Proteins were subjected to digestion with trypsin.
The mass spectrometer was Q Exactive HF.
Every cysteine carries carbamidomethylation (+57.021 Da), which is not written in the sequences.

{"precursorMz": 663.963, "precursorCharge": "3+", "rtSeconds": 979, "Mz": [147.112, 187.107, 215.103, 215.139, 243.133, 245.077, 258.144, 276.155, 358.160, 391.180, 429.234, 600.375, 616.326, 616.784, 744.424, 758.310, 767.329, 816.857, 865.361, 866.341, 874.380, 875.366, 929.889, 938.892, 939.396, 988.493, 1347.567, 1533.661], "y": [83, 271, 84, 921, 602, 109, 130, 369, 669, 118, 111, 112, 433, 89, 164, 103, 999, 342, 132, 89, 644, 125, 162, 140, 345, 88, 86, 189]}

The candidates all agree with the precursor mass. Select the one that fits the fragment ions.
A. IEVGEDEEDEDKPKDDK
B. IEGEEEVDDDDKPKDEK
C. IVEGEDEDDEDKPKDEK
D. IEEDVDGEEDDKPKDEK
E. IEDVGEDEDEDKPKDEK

E, IEDVGEDEDEDKPKDEK. Ion matches (b and y): 5 for A, 8 for B, 8 for C, 10 for D and 16 for E.

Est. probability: 0.99
Fragment ions: 147.112 is y1, 187.107 is int. DV-CO, 215.103 is int. DV, 215.139 is a2, 243.133 is b2, 245.077 is int. ED, 258.144 is y2-H2O, 276.155 is y2, 358.160 is b3, 391.180 is y3, 616.326 is y5, 616.784 is y10^2+, 744.424 is y6, 758.310 is b7, 767.329 is y13^2+, 816.857 is y14^2+, 865.361 is y15-H2O^2+, 874.380 is y15^2+, 929.889 is y16-H2O^2+, 938.892 is y16^2+, 988.493 is y8, 1347.567 is y11, 1533.661 is y13